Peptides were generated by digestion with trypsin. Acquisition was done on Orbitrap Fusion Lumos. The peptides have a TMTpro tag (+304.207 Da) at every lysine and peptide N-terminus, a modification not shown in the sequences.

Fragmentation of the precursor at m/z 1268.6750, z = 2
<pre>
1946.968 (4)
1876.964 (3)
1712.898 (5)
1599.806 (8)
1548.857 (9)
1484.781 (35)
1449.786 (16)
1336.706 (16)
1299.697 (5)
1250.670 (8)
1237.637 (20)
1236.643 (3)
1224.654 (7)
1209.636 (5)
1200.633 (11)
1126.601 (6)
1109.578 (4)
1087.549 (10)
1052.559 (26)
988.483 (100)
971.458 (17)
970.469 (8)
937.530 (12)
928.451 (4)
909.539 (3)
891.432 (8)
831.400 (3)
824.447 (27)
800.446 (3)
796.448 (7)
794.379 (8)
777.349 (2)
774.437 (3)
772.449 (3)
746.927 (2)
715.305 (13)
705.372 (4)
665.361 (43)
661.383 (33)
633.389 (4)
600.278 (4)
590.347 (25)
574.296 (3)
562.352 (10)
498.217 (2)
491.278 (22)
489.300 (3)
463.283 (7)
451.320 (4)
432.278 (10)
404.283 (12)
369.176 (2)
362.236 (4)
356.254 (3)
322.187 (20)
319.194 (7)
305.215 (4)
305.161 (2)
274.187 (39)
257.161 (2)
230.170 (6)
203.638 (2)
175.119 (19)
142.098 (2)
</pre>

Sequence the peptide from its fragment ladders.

Precursor (2+) at m/z 1268.6750: neutral mass 2535.335 Da.

From a start of water plus a proton (19.018), the y ions read from the C-terminal end:
y1 175.119: +156.101 = R
y2 274.187: +99.068 = V
y 574.296: +300.109 = a gap that may be H + Y, or N + W (this step gives no order)
y 794.379: +220.083 = a gap that may be G + Y (this step gives no order)
y 891.432: +97.053 = P
y 988.483: +97.051 = P
y 1087.549: +99.066 = V
y 1200.633: +113.084 = L/I
y 1299.697: +99.064 = V
y 1484.781: +185.084 = a gap that may be A + N, or G + Q (this step gives no order)
y 1599.806: +115.025 = D
y 1712.898: +113.092 = L/I
Last y -> MH+ (whole peptide): 823.44 = a stretch of undetermined residues

With a proton (1.007) as the starting point, the b ladder from the N-terminus reads:
b1 362.236: +361.229 = G with the terminal +304.21
b2 491.278: +129.042 = E
b3 590.347: +99.069 = V
b4 661.383: +71.036 = A
b5 824.447: +163.064 = Y
b6 937.530: +113.083 = L/I
b7 1052.559: +115.029 = D
b8 1109.578: +57.019 = G
b9 1237.637: +128.059 = Q
b10 1336.706: +99.069 = V
b11 1449.786: +113.080 = L/I
b12 1548.857: +99.071 = V

These steps get as far as GEVAYLDGQVLVPP<220.083><300.109>VR, leaving the gaps open. Each L may be isoleucine.

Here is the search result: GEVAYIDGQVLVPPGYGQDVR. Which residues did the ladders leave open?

220.083 Da is GY, whose residues add up to 220.085.
300.109 Da is GQD, whose residues add up to 300.107.
Calculated mass 2535.329 Da; observed 2535.335 Da.

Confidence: 0.99
Interpreted peaks: y1 +R at 175.119, y2 +V at 274.187, y5 +GQD at 574.296, y7 +GY at 794.379, y8 +P at 891.432, y9 +P at 988.483, y10 +V at 1087.549, y11 +L at 1200.633, y12 +V at 1299.697, y14 +GQ at 1484.781, y15 +D at 1599.806, y16 +I at 1712.898, b1 +G at 362.236, b2 +E at 491.278, b3 +V at 590.347, b4 +A at 661.383, b5 +Y at 824.447, b6 +I at 937.530, b7 +D at 1052.559, b8 +G at 1109.578, b9 +Q at 1237.637, b10 +V at 1336.706, b11 +L at 1449.786, b12 +V at 1548.857, y2-NH3 at 257.161, y7-NH3 at 777.349, y9-H2O at 970.469, y9-NH3 at 971.458, a2 at 463.283, a3 at 562.352, a4 at 633.389, a5 at 796.448, a6 at 909.539, a9 at 1209.636, int. PPGYGQ at 600.278, whole tag at 305.215